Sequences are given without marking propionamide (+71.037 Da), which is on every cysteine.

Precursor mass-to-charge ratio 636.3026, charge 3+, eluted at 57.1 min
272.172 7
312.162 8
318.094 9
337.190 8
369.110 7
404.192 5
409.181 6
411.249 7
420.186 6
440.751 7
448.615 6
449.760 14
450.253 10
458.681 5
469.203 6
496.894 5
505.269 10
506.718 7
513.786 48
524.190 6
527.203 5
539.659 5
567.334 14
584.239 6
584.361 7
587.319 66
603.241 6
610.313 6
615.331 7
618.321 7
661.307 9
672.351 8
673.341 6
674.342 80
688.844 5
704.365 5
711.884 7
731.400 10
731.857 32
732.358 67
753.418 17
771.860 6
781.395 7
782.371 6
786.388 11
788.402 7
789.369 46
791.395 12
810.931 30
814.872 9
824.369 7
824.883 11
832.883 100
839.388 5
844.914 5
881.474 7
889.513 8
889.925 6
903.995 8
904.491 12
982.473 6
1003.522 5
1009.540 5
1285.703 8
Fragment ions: {"272.172": "y2", "584.361": "y5", "449.760": "y7^2", "513.786": "y8^2", "587.319": "y9^2", "674.342": "y10^2", "731.857": "y11^2", "789.369": "y12^2", "832.883": "y13^2", "411.249": "y3-NH3", "567.334": "y5-NH3", "753.418": "y6-NH3", "881.474": "y7-NH3", "1009.540": "y8-NH3", "505.269": "y8-NH3^2", "824.369": "y13-NH3^2", "318.094": "int SDD", "404.192": "int FQQ"}
Putative IDs: {"ELSDDCFQQWGVRPR": 0.99}
Mods: only the fixed ones | Intensity explained: 54% | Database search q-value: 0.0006 | Neutral mass: 1905.886 Da | Order not shown by the fragments: E1-L2, Q9-W10, G11-R13, P14-R15

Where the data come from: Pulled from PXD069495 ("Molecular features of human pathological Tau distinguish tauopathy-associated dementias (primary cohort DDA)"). Source organism: Homo sapiens. Peptides were produced with trypsin as the protease. Measured on timsTOF Pro.